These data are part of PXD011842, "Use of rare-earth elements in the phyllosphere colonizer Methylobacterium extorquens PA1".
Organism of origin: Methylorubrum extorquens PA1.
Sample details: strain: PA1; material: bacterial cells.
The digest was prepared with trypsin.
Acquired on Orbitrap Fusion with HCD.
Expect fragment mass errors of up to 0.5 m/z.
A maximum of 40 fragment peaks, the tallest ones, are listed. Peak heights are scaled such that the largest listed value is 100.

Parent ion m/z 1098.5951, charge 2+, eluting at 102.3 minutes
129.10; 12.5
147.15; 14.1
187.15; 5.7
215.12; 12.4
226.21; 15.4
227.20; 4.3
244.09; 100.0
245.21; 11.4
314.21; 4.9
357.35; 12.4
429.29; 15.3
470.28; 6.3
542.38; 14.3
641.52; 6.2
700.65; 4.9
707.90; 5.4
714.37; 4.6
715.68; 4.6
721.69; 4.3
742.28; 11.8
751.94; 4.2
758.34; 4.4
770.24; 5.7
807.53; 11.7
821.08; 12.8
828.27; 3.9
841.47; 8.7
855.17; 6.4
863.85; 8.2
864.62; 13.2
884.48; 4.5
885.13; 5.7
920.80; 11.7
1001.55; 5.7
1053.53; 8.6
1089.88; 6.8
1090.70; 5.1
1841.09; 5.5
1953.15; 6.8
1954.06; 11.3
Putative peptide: DVVDIVEAC(cam)PRLDMILIPK - near certain
Precursor error: +2.8 ppm
Cleavages seen: 12 of 18
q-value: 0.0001
What each peak is: 147.15 is y1, 244.09 is y2, 357.35 is y3, 470.28 is y4, 828.27 is y14^2, 884.48 is y15^2, 215.12 is b2, 314.21 is b3, 429.29 is b4, 542.38 is b5, 641.52 is b6, 841.47 is b8, 1001.55 is b9, 807.53 is b14^2, 863.85 is b15^2, 920.80 is b16^2, 1953.15 is b17, 129.10 is y1-H2O, 226.21 is y2-H2O, 187.15 is a2, 742.28 is b13^2 or a7, 1089.88 is parent-H2O^2